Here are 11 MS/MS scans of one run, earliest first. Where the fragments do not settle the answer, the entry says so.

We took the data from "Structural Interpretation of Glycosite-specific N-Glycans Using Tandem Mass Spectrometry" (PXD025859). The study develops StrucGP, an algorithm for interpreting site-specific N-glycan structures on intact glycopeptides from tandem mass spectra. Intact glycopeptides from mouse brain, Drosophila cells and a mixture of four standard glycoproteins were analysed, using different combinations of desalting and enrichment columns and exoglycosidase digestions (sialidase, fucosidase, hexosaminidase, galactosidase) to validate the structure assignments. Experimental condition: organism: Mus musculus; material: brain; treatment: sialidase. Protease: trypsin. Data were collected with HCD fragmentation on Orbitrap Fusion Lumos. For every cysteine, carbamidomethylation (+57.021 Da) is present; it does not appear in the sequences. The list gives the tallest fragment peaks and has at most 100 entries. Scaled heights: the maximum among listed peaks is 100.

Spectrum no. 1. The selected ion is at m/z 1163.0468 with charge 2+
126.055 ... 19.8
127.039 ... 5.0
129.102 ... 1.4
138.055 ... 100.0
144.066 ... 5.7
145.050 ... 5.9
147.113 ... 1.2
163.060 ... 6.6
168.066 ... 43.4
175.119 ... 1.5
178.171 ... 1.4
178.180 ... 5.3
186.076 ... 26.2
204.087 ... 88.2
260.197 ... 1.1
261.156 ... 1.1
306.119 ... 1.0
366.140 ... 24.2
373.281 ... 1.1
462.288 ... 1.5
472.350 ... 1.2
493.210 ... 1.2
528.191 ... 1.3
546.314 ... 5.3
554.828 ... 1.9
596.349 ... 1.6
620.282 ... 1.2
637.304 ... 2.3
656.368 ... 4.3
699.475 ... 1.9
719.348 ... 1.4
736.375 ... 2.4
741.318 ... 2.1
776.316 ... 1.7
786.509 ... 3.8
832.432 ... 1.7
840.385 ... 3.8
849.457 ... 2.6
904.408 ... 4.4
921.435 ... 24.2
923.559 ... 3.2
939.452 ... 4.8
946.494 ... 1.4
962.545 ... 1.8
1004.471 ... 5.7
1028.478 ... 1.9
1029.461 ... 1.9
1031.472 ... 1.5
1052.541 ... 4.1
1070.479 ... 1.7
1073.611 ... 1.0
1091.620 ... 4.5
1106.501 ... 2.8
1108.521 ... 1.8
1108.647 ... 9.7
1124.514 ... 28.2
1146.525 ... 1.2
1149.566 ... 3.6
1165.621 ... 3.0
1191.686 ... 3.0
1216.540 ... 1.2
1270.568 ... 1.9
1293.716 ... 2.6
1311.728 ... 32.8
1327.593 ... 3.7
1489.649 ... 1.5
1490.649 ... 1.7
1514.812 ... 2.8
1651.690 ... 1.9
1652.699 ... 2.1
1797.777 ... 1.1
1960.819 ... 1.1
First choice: AN[+1216.4229]HSGAVVLLK 90%
Ion assignments: 147.113 = y1, 260.197 = y2, 373.281 = y3, 472.350 = y4, 699.475 = y7, 786.509 = y8, 923.559 = y9, 462.288 = y9++, 637.304 = b7, 736.375 = b8, 849.457 = b9, 962.545 = b10, 129.102 = y1-H2O, 306.119 = b3-NH3, 620.282 = b7-NH3, 719.348 = b8-NH3, 832.432 = b9-NH3, 138.055 = oxonium HexNAc fragment, 144.066 = oxonium HexNAc fragment, 168.066 = oxonium HexNAc-2H2O, 186.076 = oxonium HexNAc-H2O, 204.087 = oxonium HexNAc, 366.140 = oxonium HexHexNAc, 528.191 = oxonium Hex2HexNAc, 554.828 = Y0++, 656.368 = Y1++, 1108.647 = Y0, 1311.728 = Y1, 1514.812 = Y2

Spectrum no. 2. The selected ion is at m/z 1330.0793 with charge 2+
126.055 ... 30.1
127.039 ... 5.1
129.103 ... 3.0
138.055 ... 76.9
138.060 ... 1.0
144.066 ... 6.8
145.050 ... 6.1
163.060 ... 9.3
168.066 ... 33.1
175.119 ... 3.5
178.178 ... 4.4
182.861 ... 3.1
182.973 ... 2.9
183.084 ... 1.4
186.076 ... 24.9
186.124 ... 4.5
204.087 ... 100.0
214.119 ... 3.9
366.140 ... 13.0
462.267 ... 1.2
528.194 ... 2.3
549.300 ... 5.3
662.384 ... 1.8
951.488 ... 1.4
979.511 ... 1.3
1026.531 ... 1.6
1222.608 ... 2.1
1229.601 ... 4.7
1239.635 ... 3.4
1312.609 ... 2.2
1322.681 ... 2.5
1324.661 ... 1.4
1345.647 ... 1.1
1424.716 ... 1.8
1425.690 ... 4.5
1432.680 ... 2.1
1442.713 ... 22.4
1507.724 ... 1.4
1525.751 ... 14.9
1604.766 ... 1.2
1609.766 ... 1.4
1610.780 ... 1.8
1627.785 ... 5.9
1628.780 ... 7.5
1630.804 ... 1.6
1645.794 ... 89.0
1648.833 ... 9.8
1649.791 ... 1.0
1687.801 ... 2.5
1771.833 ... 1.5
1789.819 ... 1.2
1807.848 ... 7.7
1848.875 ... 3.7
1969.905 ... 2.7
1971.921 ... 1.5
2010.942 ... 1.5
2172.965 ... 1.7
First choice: NVSYNISSTVR with an N-glycan of composition HexNAc3Hex5 (+1419.502 Da); the site is not settled 90%
Ion assignments: 175.119 = y1, 462.267 = y4, 549.300 = y5, 662.384 = y6, 1026.531 = y9, 214.119 = b2, 186.124 = a2, 138.055 = oxonium HexNAc fragment, 144.066 = oxonium HexNAc fragment, 168.066 = oxonium HexNAc-2H2O, 186.076 = oxonium HexNAc-H2O, 204.087 = oxonium HexNAc, 366.140 = oxonium HexHexNAc, 528.194 = oxonium Hex2HexNAc, 1239.635 = Y0, 1442.713 = Y1, 1645.794 = Y2, 1807.848 = Y3, 1969.905 = Y4

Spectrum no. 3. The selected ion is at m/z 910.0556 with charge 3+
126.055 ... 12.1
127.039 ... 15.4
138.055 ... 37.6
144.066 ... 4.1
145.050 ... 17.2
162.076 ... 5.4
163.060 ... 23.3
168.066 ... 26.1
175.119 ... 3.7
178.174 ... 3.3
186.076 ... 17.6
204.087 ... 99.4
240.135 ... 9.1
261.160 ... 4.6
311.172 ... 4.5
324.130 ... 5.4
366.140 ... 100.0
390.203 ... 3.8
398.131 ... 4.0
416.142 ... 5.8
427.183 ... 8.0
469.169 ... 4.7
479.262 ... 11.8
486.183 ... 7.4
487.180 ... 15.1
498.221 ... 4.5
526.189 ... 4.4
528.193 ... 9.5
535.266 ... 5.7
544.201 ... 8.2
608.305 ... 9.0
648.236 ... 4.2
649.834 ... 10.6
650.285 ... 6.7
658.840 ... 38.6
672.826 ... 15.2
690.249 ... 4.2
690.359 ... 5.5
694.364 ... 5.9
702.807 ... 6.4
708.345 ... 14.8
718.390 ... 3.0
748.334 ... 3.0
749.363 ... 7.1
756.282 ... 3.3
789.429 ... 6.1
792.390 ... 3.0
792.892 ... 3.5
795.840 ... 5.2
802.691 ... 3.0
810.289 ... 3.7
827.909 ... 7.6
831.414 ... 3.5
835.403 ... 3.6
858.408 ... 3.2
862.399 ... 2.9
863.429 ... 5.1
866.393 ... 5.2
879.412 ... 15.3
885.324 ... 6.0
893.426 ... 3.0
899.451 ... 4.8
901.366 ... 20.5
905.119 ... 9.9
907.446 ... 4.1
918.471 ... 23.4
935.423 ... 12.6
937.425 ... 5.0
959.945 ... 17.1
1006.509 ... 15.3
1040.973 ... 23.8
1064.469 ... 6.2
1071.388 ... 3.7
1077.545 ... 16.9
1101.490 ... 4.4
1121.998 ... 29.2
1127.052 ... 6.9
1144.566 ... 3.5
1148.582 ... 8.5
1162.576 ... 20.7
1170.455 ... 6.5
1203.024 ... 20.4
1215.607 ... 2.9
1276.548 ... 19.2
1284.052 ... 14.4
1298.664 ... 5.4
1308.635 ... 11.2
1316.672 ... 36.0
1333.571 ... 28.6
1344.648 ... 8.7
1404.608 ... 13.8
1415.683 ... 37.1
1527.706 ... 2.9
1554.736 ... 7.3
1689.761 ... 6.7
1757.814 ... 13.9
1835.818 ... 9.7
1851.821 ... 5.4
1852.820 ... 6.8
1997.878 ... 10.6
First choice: not identified

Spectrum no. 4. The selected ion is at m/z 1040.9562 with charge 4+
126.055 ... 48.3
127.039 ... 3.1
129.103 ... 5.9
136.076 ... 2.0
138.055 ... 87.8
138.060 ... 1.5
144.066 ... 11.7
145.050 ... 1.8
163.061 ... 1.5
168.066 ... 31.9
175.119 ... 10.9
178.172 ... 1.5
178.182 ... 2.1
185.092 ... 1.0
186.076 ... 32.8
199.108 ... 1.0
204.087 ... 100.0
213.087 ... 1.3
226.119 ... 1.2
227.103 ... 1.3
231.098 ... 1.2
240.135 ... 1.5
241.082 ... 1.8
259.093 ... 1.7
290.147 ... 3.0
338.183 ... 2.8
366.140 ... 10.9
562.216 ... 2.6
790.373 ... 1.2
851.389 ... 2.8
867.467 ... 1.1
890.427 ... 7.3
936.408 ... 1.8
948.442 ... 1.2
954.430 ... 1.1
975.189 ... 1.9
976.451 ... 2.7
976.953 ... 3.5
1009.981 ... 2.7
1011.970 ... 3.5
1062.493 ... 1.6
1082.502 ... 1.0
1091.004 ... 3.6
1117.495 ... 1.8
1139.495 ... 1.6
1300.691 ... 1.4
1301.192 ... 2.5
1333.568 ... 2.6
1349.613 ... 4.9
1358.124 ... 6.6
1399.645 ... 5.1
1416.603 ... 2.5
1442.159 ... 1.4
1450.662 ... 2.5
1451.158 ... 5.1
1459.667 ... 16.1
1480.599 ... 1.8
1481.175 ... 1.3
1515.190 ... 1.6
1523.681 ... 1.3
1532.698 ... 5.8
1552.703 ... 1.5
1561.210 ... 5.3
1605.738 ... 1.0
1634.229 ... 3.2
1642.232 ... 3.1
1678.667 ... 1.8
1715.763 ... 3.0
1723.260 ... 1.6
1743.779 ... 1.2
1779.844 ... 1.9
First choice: IGSYN[+1444.5339]GTAGDSLSYHQGRPFSTEDR isolated at M+1 90%
Ion assignments: 175.119 = y1, 290.147 = y2, 851.389 = y7, 790.373 = y13++, 1779.844 = y15, 890.427 = y15++, 976.451 = y17++, 1011.970 = y18++, 1062.493 = y19++, 1091.004 = y20++, 936.408 = b10, 1523.681 = b15, 240.135 = b3-H2O, 138.055 = oxonium HexNAc fragment, 144.066 = oxonium HexNAc fragment, 168.066 = oxonium HexNAc-2H2O, 186.076 = oxonium HexNAc-H2O, 204.087 = oxonium HexNAc, 366.140 = oxonium HexHexNAc, 1358.124 = Y0++, 1459.667 = Y1++, 1532.698 = Y1+Fuc++, 1561.210 = Y2++, 1634.229 = Y2+Fuc++, 1642.232 = Y3++, 1723.260 = Y4++, 213.087 = int(TE-H2O), 231.098 = int(TE), 136.076 = immonium Y, 976.953 = y17++ M+1

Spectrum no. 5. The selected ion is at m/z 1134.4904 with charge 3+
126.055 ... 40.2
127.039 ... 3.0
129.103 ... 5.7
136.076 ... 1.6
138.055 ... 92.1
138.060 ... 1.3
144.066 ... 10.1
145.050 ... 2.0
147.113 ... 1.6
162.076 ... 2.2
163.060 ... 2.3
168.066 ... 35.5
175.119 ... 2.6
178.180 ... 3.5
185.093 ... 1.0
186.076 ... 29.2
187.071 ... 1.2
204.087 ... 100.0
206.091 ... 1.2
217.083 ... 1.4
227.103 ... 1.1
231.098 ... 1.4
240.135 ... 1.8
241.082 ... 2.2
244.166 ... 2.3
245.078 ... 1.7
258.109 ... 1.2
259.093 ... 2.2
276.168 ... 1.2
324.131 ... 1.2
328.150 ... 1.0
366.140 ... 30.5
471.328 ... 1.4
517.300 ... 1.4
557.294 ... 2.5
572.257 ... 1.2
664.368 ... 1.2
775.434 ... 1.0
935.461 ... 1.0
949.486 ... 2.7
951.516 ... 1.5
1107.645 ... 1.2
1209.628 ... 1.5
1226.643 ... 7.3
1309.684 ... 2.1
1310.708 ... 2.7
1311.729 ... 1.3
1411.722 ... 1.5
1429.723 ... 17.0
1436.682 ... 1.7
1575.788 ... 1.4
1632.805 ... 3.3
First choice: FIN[+2174.7983]STFLEQK 90%
Ion assignments: 147.113 = y1, 517.300 = y4, 664.368 = y5, 129.103 = y1-H2O, 935.461 = b8-NH3, 138.055 = oxonium HexNAc fragment, 144.066 = oxonium HexNAc fragment, 168.066 = oxonium HexNAc-2H2O, 186.076 = oxonium HexNAc-H2O, 204.087 = oxonium HexNAc, 366.140 = oxonium HexHexNAc, 1226.643 = Y0, 1429.723 = Y1, 1575.788 = Y1+Fuc, 1632.805 = Y2, 258.109 = int(EQ)

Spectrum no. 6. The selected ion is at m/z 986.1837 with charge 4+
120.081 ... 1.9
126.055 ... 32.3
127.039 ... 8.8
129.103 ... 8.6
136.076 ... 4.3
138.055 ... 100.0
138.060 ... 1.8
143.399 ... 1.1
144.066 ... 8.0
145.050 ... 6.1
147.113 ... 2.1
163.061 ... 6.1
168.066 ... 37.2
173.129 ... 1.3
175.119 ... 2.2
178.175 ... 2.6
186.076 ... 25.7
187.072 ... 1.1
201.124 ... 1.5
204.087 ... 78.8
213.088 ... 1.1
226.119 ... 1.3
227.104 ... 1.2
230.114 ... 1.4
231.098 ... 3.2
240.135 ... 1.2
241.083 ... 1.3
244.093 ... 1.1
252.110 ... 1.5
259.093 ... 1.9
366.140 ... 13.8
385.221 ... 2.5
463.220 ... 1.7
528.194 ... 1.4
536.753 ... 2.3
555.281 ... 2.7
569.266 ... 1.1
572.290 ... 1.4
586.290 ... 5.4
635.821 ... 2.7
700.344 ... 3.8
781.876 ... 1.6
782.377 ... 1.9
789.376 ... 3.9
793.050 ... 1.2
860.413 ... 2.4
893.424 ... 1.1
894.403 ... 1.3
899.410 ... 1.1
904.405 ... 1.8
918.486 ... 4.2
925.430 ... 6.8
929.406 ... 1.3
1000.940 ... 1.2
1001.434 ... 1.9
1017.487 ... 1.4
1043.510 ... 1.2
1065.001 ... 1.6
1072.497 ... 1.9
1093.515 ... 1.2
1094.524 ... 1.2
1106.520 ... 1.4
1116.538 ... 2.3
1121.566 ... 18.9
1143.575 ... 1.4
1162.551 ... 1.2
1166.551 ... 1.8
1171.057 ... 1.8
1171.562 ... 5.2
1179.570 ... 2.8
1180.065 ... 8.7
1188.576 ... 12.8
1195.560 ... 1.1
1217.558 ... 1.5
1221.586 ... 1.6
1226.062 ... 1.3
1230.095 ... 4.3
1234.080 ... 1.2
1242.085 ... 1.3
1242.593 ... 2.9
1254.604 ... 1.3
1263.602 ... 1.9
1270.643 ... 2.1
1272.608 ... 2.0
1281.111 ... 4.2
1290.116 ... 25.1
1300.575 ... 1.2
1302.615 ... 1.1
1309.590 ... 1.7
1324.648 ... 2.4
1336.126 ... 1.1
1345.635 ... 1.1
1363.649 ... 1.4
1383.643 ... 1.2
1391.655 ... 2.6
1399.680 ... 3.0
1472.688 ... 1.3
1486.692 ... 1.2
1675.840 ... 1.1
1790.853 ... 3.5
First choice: HNFRPGTDFVVEYIDSNHTK with an N-glycan of about 1566 Da, composition not settled 90%
Ion assignments: 147.113 = y1, 385.221 = y3, 586.290 = y5, 1106.520 = y9, 252.110 = b2, 555.281 = b4, 925.430 = b8, 463.220 = b8++, 1072.497 = b9, 536.753 = b9++, 1171.562 = b10, 1270.643 = b11, 635.821 = b11++, 1399.680 = b12, 700.344 = b12++, 781.876 = b13++, 1675.840 = b14, 1790.853 = b15, 1065.001 = b18++, 129.103 = y1-H2O, 569.266 = y5-NH3, 1143.575 = a10, 138.055 = oxonium HexNAc fragment, 144.066 = oxonium HexNAc fragment, 168.066 = oxonium HexNAc-2H2O, 186.076 = oxonium HexNAc-H2O, 204.087 = oxonium HexNAc, 366.140 = oxonium HexHexNAc, 528.194 = oxonium Hex2HexNAc, 860.413 = Y1+++, 1290.116 = Y1++, 1391.655 = Y2++, 1472.688 = Y3++, 120.081 = immonium F, 136.076 = immonium Y, 782.377 = b13++ M+1

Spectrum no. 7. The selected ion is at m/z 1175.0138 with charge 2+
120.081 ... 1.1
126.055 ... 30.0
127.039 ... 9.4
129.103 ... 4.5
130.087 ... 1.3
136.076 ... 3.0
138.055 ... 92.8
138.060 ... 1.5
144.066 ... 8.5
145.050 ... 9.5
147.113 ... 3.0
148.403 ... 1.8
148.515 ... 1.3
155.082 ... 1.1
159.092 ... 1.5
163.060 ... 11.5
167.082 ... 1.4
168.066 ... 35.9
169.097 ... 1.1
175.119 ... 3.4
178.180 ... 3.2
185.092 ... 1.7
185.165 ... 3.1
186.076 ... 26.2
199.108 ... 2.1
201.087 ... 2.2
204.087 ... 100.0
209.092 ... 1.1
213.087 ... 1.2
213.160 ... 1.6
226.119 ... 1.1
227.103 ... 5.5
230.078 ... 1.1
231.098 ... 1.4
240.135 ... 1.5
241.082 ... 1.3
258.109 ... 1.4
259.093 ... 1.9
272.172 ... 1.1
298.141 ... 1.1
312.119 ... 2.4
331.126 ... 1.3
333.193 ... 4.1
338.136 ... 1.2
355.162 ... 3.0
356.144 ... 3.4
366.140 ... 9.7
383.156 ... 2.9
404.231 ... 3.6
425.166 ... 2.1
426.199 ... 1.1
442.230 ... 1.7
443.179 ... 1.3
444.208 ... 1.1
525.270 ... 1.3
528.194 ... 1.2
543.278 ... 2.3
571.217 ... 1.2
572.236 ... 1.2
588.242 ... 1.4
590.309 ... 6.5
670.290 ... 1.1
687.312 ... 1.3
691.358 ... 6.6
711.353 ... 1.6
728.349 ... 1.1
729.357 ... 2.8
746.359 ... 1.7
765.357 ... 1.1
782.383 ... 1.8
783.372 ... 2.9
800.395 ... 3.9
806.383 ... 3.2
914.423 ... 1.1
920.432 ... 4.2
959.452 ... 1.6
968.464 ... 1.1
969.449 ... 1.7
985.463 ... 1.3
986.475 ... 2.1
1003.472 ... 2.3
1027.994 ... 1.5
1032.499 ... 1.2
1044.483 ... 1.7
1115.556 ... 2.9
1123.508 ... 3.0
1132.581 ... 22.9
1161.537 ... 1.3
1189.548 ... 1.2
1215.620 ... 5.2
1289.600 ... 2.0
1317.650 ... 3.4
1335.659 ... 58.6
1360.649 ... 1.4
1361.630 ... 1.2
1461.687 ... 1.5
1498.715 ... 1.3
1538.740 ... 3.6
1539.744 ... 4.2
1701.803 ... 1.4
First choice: VINDTWAWK, glycosylated (about 1216 Da of glycan, composition uncertain) 90%
Ion assignments: 147.113 = y1, 333.193 = y2, 404.231 = y3, 590.309 = y4, 691.358 = y5, 806.383 = y6, 920.432 = y7, 213.160 = b2, 442.230 = b4, 543.278 = b5, 729.357 = b6, 800.395 = b7, 986.475 = b8, 129.103 = y1-H2O, 130.087 = y1-NH3, 525.270 = b5-H2O, 711.353 = b6-H2O, 782.383 = b7-H2O, 783.372 = b7-NH3, 968.464 = b8-H2O, 969.449 = b8-NH3, 185.165 = a2, 138.055 = oxonium HexNAc fragment, 144.066 = oxonium HexNAc fragment, 168.066 = oxonium HexNAc-2H2O, 186.076 = oxonium HexNAc-H2O, 204.087 = oxonium HexNAc, 366.140 = oxonium HexHexNAc, 528.194 = oxonium Hex2HexNAc, 1132.581 = Y0, 1335.659 = Y1, 1538.740 = Y2, 230.078 = int(ND), 331.126 = int(NDT), 444.208 = int(INDT), 159.092 = immonium W, 1539.744 = Y2 M+1

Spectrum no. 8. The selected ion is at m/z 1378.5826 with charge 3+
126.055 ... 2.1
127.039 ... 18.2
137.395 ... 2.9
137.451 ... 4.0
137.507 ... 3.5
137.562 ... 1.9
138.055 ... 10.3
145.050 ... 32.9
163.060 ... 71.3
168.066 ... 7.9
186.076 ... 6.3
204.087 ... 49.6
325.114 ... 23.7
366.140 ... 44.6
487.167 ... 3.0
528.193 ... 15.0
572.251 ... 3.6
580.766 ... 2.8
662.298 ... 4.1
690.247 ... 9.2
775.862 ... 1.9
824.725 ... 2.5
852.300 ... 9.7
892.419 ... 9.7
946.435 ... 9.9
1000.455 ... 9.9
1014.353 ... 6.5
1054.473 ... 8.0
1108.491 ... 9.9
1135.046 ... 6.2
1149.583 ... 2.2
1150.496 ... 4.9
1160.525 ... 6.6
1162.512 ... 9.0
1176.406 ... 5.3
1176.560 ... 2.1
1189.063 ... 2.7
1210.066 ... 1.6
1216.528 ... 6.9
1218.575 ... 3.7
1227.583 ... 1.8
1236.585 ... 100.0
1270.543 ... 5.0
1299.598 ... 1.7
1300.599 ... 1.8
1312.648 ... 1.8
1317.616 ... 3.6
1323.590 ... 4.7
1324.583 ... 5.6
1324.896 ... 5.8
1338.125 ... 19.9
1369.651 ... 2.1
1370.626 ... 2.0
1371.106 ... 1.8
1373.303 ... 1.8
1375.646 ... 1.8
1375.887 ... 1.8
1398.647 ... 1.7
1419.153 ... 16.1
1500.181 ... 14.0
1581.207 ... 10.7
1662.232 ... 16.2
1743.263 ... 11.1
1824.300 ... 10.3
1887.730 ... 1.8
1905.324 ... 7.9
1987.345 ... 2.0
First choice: no peptide assigned

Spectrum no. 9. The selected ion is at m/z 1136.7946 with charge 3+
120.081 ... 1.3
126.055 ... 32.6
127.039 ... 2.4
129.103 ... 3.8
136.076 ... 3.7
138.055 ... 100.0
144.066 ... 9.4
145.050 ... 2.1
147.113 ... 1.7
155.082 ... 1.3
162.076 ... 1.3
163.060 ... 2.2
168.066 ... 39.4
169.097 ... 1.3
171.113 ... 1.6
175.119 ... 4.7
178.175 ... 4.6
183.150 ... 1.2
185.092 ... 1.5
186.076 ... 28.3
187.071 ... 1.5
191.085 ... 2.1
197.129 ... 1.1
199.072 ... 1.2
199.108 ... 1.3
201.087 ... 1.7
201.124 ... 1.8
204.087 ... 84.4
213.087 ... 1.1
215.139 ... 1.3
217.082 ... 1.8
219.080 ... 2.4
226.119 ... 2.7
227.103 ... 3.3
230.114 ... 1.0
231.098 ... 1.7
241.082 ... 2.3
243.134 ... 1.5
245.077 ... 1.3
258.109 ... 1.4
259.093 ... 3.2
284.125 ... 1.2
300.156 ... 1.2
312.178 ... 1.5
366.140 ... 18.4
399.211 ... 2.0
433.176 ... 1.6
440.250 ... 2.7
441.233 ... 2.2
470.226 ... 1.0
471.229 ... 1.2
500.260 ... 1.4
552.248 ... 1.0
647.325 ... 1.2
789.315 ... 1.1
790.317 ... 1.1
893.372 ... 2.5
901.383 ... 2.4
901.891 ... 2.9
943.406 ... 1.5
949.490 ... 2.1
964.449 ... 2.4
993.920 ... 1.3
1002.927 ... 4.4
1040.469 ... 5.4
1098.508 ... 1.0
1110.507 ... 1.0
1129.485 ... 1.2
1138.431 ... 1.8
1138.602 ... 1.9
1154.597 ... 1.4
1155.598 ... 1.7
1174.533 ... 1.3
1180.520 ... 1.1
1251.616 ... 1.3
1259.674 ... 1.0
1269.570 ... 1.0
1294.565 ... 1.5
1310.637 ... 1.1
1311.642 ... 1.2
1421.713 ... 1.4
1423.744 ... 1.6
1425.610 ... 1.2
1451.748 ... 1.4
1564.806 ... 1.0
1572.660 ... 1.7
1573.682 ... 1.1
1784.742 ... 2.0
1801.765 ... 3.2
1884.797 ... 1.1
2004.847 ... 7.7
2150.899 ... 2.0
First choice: SMVDFMNTDN[+1606.5867]FTSHR 90%
Ion assignments: 175.119 = y1, 312.178 = y2, 399.211 = y3, 500.260 = y4, 647.325 = y5, 219.080 = b2, 433.176 = b4, 191.085 = a2, 138.055 = oxonium HexNAc fragment, 144.066 = oxonium HexNAc fragment, 168.066 = oxonium HexNAc-2H2O, 186.076 = oxonium HexNAc-H2O, 204.087 = oxonium HexNAc, 366.140 = oxonium HexHexNAc, 901.383 = Y0++, 1002.927 = Y1++, 1801.765 = Y0, 2004.847 = Y1, 2150.899 = Y1+Fuc, 199.072 = int(TD-H2O), 217.082 = int(TD), 120.081 = immonium F, 901.891 = Y0++ M+1

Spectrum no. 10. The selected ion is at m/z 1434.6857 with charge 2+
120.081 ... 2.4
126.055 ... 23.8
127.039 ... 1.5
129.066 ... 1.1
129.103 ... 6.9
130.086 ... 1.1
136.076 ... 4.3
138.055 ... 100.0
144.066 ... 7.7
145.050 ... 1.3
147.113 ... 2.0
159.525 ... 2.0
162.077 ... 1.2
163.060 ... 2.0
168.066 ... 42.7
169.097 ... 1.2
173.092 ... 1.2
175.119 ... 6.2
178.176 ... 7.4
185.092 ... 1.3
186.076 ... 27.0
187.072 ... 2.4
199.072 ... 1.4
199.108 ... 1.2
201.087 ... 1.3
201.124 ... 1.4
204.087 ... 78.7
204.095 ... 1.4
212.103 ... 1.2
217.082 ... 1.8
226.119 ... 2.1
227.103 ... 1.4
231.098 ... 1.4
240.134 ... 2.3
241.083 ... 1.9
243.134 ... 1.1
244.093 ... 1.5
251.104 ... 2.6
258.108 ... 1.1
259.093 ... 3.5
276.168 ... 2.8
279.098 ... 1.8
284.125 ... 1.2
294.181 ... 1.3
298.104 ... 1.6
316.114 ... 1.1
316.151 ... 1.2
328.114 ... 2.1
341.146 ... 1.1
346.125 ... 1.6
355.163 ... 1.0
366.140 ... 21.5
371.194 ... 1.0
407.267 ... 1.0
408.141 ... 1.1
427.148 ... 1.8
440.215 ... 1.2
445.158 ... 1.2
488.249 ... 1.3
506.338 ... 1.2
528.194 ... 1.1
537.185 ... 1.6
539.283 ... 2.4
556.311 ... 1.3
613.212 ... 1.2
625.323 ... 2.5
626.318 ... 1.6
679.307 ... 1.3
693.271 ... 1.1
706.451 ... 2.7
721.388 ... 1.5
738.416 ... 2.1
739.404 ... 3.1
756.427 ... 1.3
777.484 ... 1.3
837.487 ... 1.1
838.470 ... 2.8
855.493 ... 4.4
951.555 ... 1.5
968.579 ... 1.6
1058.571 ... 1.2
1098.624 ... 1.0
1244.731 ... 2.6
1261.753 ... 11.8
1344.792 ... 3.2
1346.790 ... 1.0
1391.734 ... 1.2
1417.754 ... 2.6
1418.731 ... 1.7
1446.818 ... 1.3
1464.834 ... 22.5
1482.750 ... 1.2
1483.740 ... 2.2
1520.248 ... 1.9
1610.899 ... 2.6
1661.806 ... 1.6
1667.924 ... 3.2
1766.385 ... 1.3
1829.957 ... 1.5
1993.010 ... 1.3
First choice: LGVTNASLVLFK plus an N-glycan near 1607 Da; its composition is open 90%
Ion assignments: 147.113 = y1, 294.181 = y2, 407.267 = y3, 506.338 = y4, 706.451 = y6, 777.484 = y7, 556.311 = b6, 756.427 = b8, 855.493 = b9, 968.579 = b10, 129.103 = y1-H2O, 130.086 = y1-NH3, 539.283 = b6-NH3, 626.318 = b7-NH3, 738.416 = b8-H2O, 739.404 = b8-NH3, 837.487 = b9-H2O, 838.470 = b9-NH3, 951.555 = b10-NH3, 1098.624 = b11-NH3, 138.055 = oxonium HexNAc fragment, 144.066 = oxonium HexNAc fragment, 168.066 = oxonium HexNAc-2H2O, 186.076 = oxonium HexNAc-H2O, 204.087 = oxonium HexNAc, 366.140 = oxonium HexHexNAc, 528.194 = oxonium Hex2HexNAc, 1261.753 = Y0, 1464.834 = Y1, 1610.899 = Y1+Fuc, 1667.924 = Y2, 1829.957 = Y3, 201.124 = int(VT), 120.081 = immonium F

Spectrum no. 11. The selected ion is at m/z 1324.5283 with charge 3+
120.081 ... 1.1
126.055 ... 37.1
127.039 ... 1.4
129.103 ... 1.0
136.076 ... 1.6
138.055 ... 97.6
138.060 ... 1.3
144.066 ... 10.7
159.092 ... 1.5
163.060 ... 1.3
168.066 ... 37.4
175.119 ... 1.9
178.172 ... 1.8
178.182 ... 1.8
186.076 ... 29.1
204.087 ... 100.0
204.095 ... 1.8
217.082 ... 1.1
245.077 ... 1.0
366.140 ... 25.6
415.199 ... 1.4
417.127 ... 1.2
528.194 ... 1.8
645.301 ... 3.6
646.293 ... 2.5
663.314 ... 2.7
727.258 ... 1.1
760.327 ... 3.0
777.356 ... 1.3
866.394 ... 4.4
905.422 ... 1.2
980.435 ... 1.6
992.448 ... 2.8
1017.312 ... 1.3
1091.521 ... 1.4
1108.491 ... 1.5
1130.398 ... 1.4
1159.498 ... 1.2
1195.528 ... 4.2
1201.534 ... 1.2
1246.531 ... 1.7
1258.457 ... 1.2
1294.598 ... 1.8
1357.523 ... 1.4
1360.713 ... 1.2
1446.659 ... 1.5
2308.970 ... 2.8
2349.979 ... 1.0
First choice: VSGANPMSSN[+2880.0310]K 90%
Ion assignments: 663.314 = y6, 777.356 = y7, 905.422 = y9, 992.448 = y10, 129.103 = y1-H2O, 645.301 = y6-H2O, 646.293 = y6-NH3, 760.327 = y7-NH3, 138.055 = oxonium HexNAc fragment, 144.066 = oxonium HexNAc fragment, 168.066 = oxonium HexNAc-2H2O, 186.076 = oxonium HexNAc-H2O, 204.087 = oxonium HexNAc, 366.140 = oxonium HexHexNAc, 528.194 = oxonium Hex2HexNAc, 1091.521 = Y0, 1294.598 = Y1